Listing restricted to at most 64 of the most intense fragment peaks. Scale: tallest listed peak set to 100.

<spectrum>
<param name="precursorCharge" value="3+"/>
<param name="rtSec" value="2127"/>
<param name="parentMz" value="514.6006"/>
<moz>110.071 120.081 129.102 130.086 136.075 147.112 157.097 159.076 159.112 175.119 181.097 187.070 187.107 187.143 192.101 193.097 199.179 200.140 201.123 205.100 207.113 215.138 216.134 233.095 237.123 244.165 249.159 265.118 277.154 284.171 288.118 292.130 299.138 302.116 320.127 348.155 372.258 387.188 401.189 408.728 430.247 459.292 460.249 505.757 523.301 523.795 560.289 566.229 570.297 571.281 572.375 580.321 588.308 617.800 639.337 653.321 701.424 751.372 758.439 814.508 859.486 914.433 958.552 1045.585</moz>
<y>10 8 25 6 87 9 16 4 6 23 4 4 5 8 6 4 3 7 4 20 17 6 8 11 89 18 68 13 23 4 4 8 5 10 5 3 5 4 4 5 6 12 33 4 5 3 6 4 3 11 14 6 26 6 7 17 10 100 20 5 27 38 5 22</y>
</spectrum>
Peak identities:
237.123 → a2
136.075 → immonium Y
859.486 → y8
129.102 → y1-H2O
1045.585 → y10
758.439 → y7
244.165 → y2
572.375 → y5
265.118 → b2
459.292 → y4
302.116 → int TMS-H2O
701.424 → y6
147.112 → y1
639.337 → y12^2+
430.247 → y8^2+
130.086 → y1-NH3
958.552 → y9
320.127 → int TMS
523.301 → y10^2+
372.258 → y3
387.188 → int VTGE
288.118 → int TGE
566.229 → b5-H2O
348.155 → b3-H2O
Best hit: TYTMSVTGELSKPK, probability 0.99
PTMs: none
Chemical formula: C67H112N16O23S
Calculated monoisotopic mass: 1540.7807 Da
Share of listed intensity explained: 43%
Cleavages seen: 11 of 13
Order taken from the database: T1-Y2, T3-M4

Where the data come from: The specimen is from Maribacter sp. MAR_2009_72. Experimental condition: strain: MAR_2009_72 (DSM 29384); material: cells; medium: HaHa_100V with 0.3 g/L casamino acids; treatment: galactose; dose: 2 g/L; time: harvest at OD600 0.25. Proteolysis: trypsin. Spectra were acquired by HCD fragmentation; the instrument was Q Exactive HF.